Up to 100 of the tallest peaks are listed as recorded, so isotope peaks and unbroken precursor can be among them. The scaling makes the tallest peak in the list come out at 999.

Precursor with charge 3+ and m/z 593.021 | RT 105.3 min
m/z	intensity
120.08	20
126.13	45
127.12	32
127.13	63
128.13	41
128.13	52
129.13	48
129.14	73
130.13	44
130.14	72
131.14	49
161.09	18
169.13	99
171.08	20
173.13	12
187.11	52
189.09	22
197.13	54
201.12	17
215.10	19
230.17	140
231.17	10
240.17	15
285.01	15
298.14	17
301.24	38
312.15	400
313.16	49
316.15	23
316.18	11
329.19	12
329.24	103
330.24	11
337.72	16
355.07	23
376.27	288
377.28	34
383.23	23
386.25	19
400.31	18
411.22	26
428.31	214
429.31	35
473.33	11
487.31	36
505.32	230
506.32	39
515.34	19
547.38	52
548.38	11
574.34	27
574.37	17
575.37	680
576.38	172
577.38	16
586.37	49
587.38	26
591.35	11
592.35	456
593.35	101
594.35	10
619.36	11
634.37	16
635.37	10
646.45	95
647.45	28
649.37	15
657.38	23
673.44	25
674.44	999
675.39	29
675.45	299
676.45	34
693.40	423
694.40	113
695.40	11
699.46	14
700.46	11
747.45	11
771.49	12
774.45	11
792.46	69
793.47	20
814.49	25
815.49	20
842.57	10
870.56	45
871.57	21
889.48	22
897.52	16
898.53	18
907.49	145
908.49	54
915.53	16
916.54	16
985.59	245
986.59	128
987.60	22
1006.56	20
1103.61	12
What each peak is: 376.27 (y1) | 505.32 (y2) | 693.40 (y4) | 792.46 (y5) | 907.49 (y6) | 1006.56 (y7) | 1103.61 (y8) | 329.24 (b1) | 428.31 (b2) | 575.37 (b3) | 674.44 (b4) | 771.49 (b5) | 870.56 (b6) | 985.59 (b7) | 487.31 (y2-H2O) | 574.34 (y3-H2O) | 675.39 (y4-H2O) | 774.45 (y5-H2O) | 889.48 (y6-H2O) | 301.24 (a1) | 400.31 (a2) | 547.38 (a3) | 646.45 (a4) | 842.57 (a6) | 161.09 (int(TS-CO)) | 169.13 (int(VP-CO)) | 171.08 (int(TS-H2O)) | 173.13 (int(VT-CO)) | 187.11 (int(VD-CO)) | 189.09 (int(TS)) | 197.13 (int(VP)) | 201.12 (int(VT)) | 215.10 (int(VD)) | 298.14 (int(DVT-H2O)) | 312.15 (int(PVD)) | 316.15 (int(DVT)) | 411.22 (int(VPVD)) | 120.08 (immonium F) | 230.17 (cleaved tag) | 126.13 (tag reporter) | 127.12 (tag reporter) | 127.13 (tag reporter) | 128.13 (tag reporter) | 128.13 (tag reporter) | 129.13 (tag reporter) | 129.14 (tag reporter) | 130.13 (tag reporter) | 130.14 (tag reporter) | 131.14 (tag reporter) | 231.17 (cleaved tag M+1) | 313.16 (int(PVD) M+1) | 330.24 (b1 M+1) | 377.28 (y1 M+1) | 429.31 (b2 M+1) | 506.32 (y2 M+1) | 548.38 (a3 M+1) | 576.38 (b3 M+1) | 577.38 (b3 M+2) | 647.45 (a4 M+1) | 675.45 (b4 M+1) | 676.45 (b4 M+2) | 694.40 (y4 M+1) | 695.40 (y4 M+2) | 793.47 (y5 M+1) | 871.57 (b6 M+1) | 908.49 (y6 M+1) | 986.59 (b7 M+1) | 987.60 (b7 M+2)
Proposed sequence: [TMT6plex]-VVFVPVDVTSEK[TMT6plex] - very strong
Formula: C77[13C]8H139N15[15N]2O23
Explained intensity: 86%
Taxon: Drosophila melanogaster

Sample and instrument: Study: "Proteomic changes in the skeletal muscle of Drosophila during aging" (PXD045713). The sample analysed here came from Drosophila melanogaster. Conditions of this sample: run type: fraction series; strain: w1118; material: thorax (skeletal muscle), male; mixed conditions: age 1 week and 8 weeks; fraction: 5. The peptides come from proteins digested with trypsin. Instrument = Orbitrap Fusion; fragmentation = HCD.